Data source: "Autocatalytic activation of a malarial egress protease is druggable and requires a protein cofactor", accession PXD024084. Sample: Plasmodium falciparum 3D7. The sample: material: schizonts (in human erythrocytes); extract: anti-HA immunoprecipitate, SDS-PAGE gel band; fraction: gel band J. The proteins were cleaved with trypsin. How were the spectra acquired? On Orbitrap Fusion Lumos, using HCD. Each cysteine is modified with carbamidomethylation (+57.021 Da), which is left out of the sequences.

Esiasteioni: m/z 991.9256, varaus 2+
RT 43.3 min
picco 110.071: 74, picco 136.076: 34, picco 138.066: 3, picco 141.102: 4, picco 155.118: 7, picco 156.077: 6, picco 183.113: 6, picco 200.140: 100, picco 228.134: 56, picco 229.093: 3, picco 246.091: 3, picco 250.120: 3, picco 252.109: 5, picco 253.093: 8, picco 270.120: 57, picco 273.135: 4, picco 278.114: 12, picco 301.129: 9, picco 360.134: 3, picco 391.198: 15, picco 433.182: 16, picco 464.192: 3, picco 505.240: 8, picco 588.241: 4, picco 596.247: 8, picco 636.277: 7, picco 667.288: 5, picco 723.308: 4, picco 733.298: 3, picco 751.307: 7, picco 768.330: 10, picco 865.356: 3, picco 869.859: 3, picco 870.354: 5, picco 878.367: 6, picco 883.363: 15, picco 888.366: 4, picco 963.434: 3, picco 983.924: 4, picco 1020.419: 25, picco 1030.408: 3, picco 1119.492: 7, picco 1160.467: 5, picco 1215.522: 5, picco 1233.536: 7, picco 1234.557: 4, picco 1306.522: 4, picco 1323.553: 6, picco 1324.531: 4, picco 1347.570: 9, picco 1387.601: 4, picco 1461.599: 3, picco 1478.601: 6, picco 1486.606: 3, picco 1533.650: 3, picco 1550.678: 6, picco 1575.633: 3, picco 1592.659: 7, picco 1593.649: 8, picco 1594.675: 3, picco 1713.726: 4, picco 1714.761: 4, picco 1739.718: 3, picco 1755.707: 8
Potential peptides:
- NIYNMNNVHDTAYYHN - 99%
Chemical formula: C86H119N25O28S; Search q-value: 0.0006; Protein: Merozoite surface protein MSA180 (PF3D7_1014100, Q8IJQ4); Protein's organism: Plasmodium falciparum; Termini: one end was not made by the enzyme
Interpreted peaks:
imm. H	110.07
imm. Y	136.08
a2	200.14
b2	228.13
NN internal	229.09
NM internal	246.09
YN-CO internal	250.12
y2-H2O	252.11
y2-NH3	253.09
y2	270.12
YH-CO internal	273.14
YN internal	278.11
YH internal	301.13
NMN internal	360.13
b3	391.20
y3	433.18
YYH internal	464.19
b4	505.24
y4	596.25
b5	636.28
y5	667.29
b6-NH3	733.30
y6-NH3	751.31
y6	768.33
y7-H2O	865.36
y14-NH3^2+	869.86
y14-NH3^2+ isotope	870.35
y14^2+	878.37
y7	883.36
b8	963.43
y8	1020.42
y9	1119.49
b10	1215.52
y10	1233.54
y11	1347.57
b12	1387.60
y12-NH3	1461.60
y12	1478.60
b13-NH3	1533.65
b13	1550.68
y13-NH3	1575.63
y13	1592.66
y13 isotope	1593.65
b14	1713.73
y14	1755.71